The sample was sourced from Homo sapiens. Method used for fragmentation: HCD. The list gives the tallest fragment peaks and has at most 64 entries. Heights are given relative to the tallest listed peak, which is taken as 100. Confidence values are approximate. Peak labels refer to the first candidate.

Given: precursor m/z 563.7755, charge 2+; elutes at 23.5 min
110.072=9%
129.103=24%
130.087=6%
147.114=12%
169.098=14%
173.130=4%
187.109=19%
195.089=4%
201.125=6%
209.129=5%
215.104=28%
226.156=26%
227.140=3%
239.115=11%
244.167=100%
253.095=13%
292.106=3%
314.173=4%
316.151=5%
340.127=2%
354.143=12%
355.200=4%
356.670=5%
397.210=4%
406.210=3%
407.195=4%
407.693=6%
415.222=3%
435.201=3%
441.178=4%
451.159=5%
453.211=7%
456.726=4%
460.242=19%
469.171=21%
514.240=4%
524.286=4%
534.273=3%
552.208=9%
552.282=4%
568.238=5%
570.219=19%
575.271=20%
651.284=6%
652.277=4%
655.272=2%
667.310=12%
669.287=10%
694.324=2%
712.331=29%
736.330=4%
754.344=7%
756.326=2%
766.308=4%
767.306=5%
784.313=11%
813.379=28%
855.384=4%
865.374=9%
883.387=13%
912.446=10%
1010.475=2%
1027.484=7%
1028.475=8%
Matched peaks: 110.072 -> imm(H) | 129.103 -> y1-H2O+ | 130.087 -> y1-NH3+ | 147.114 -> y1+ | 173.130 -> VT-CO internal | 187.109 -> a2+ | 201.125 -> VT internal | 215.104 -> b2+ | 226.156 -> y2-H2O+ | 227.140 -> y2-NH3+ | 239.115 -> TH internal | 244.167 -> y2+ | 253.095 -> HD internal | 314.173 -> b3+ | 316.151 -> DVT internal | 340.127 -> HDS internal | 354.143 -> THD internal | 355.200 -> y3-H2O+ | 356.670 -> y6++ | 397.210 -> b4-H2O+ | 407.195 -> y7++ | 415.222 -> b4+ | 441.178 -> THDS internal | 453.211 -> DVTH internal | 456.726 -> y8++ | 460.242 -> y4+ | 469.171 -> HDSE internal | 514.240 -> y9++ | 524.286 -> a5+ | 534.273 -> b5-H2O+ | 552.282 -> b5+ | 575.271 -> y5+ | 667.310 -> b6+ | 694.324 -> y6-H2O+ | 712.331 -> y6+ | 736.330 -> b7-H2O+ | 754.344 -> b7+ | 813.379 -> y7+ | 855.384 -> a8+ | 865.374 -> b8-H2O+ | 883.387 -> b8+ | 912.446 -> y8+ | 1027.484 -> y9+
ID: VDVTHDSEPK
Posterior probability: 0.99
Elemental formula: C47H75N13O19 | Calculated mass: 1125.5302 Da | Mass error: +5.5 ppm | Explained intensity: 80% | Bond coverage: 9 of 9 | Stretches of unproven order: none